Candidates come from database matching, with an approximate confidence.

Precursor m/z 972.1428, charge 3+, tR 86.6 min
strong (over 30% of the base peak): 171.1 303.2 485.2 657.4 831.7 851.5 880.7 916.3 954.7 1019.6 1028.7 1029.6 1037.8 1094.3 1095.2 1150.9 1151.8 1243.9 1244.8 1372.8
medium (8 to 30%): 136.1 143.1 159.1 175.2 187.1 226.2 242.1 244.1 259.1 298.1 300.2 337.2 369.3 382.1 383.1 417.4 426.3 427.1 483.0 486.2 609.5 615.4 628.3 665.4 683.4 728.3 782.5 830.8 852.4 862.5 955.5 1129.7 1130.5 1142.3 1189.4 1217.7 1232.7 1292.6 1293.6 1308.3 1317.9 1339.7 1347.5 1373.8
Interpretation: AVEEGELLQDAVGEAWSLGSSEPKEQR (almost certain, 99%)
Formula: C124H196N34O47
Calculated mass: 2913.3992 Da
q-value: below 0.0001
Observed mass: 2913.407 Da
Assignments: y20²⁺ = 1094.3, y19²⁺ = 1037.8, y21²⁺ = 1150.9, y23²⁺ = 1243.9, y17²⁺ = 916.3, y2 = 303.2, y5 = 657.4, b2 = 171.1, y25²⁺ = 1372.8, y16²⁺ = 880.7, a2 = 143.1, b3 = 300.2, y24²⁺ = 1308.3, y15²⁺ = 830.8, y11 = 1217.7, y10 = 1130.5, b6 = 615.4, b22²⁺ = 1129.7, y1 = 175.2, imm(W) = 159.1, b7 = 728.3, y11²⁺ = 609.5

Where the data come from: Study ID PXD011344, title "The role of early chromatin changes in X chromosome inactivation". The sample was taken from Mus musculus. Protease used: trypsin. Note that the data were acquired on Orbitrap Fusion with HCD fragmentation. Fragment masses are of low resolution, good to about 0.5 m/z.